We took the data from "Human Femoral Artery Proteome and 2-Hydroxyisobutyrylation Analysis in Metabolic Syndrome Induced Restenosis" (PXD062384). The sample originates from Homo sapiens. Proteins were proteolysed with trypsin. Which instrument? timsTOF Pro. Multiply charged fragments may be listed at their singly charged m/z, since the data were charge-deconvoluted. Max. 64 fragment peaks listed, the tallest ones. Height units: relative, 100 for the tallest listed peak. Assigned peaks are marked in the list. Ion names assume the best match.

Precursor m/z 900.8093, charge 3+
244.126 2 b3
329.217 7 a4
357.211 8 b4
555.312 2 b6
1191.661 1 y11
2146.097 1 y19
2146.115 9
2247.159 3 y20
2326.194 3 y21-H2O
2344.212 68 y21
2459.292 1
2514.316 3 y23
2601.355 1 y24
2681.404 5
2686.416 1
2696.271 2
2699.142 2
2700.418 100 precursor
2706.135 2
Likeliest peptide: VSGLPTPDLSWQLDGKPVRPDSAHK
ID confidence: 90%
Runners-up: none found
Calculated monoisotopic mass: 2699.4031 Da
Explained intensity: 90%
Backbone bonds with an ion: 7 of 24
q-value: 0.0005
Order taken from the database: P7-D14, G15-K25